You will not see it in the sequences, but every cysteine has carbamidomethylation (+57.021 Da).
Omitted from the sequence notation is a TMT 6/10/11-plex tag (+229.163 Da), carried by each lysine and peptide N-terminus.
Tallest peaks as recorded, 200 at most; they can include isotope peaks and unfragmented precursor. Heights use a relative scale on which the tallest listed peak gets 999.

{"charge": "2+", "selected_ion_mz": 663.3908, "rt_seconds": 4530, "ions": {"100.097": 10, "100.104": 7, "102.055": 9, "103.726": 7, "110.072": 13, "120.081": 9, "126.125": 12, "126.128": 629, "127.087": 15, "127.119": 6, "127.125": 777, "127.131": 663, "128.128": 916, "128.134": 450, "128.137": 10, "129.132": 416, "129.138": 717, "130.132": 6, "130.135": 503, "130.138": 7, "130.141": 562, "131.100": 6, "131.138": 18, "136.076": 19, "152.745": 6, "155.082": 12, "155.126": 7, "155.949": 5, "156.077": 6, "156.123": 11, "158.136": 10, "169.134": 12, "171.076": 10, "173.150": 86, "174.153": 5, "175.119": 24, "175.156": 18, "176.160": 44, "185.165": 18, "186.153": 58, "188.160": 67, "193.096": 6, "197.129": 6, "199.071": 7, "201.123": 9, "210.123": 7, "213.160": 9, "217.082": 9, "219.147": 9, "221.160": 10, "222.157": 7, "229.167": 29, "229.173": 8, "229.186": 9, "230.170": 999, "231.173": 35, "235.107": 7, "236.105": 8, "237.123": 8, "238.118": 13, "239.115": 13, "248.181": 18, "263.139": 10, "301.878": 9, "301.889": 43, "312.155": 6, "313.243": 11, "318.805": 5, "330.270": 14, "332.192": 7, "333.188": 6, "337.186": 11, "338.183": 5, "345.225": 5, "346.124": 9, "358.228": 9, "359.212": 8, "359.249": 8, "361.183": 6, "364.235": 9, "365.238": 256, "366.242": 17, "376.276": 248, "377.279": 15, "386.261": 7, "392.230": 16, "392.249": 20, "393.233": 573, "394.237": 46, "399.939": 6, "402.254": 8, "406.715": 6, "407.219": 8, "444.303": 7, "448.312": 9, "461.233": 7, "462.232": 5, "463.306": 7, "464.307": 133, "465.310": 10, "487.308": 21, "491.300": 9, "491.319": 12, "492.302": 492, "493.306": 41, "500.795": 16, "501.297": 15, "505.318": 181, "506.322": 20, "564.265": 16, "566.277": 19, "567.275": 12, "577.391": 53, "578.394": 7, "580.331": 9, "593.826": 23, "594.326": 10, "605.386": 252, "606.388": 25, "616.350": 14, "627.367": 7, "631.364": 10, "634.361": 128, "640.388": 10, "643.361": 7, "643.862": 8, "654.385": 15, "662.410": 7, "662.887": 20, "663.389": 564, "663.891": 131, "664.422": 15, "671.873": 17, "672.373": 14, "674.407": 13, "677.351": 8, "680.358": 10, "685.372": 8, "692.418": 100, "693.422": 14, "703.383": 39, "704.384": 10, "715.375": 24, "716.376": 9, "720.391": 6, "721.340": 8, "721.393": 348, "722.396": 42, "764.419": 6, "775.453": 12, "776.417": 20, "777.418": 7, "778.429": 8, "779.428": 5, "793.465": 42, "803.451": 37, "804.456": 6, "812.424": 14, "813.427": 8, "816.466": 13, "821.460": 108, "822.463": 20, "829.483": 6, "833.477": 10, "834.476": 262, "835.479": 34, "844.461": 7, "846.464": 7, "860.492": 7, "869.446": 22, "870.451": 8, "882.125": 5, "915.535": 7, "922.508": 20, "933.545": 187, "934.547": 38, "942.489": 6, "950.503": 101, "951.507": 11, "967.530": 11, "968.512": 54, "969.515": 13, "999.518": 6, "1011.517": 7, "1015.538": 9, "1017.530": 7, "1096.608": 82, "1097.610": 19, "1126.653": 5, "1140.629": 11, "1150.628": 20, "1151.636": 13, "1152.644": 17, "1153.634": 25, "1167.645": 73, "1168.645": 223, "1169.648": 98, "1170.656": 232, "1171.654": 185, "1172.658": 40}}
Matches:
#1 YVISEEK	99%
PTMs: only the fixed ones
Theoretical neutral mass: 1324.7644 Da
Measured neutral mass: 1324.767 Da
Order not fixed by the main ion series: none
Annotation:
230.17 → tag ion
128.13 → reporter
127.13 → reporter
129.14 → reporter
127.13 → reporter
126.13 → reporter
393.23 → b1
663.39 → precursor++
130.14 → reporter
130.14 → reporter
492.30 → b2
128.13 → reporter
129.13 → reporter
721.39 → y4
834.48 → y5
365.24 → a1
605.39 → b3
376.28 → y1
933.55 → y6
505.32 → y2
464.31 → a2
663.89 → precursor++ isotope
634.36 → y3
821.46 → b5
950.50 → b6
692.42 → b4
577.39 → a3
394.24 → b1 isotope
722.40 → y4 isotope
793.47 → a5
493.31 → b2 isotope
703.38 → y4-H2O
934.55 → y6 isotope
803.45 → b5-H2O
231.17 → tag ion isotope
835.48 → y5 isotope
606.39 → b3 isotope
487.31 → y2-H2O
922.51 → a6
822.46 → b5 isotope
506.32 → y2 isotope
136.08 → immonium Y
131.14 → reporter
185.17 → int. VI-CO
366.24 → a1 isotope
377.28 → y1 isotope
654.39 → precursor-H2O++
664.42 → a4
616.35 → y3-H2O
693.42 → b4 isotope
816.47 → y5-H2O
674.41 → b4-H2O
126.13 → reporter
951.51 → b6 isotope
465.31 → a2 isotope
128.14 → reporter
704.38 → y4-H2O isotope
217.08 → int. SE
213.16 → int. VI
346.12 → int. SEE
201.12 → int. IS
102.06 → immonium E
359.25 → y1-NH3
915.54 → y6-H2O
199.07 → int. SE-H2O
130.14 → reporter
578.39 → a3 isotope
127.12 → reporter
130.13 → reporter
804.46 → b5-H2O isotope

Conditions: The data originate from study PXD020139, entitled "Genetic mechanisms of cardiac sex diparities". Organism of origin: Mus musculus. The sample: material: heart; mixed conditions: sexes and strains or genotypes in one TMT set; fraction: 3. Proteins were digested with trypsin. Note that the data were acquired on Q Exactive HF with HCD fragmentation.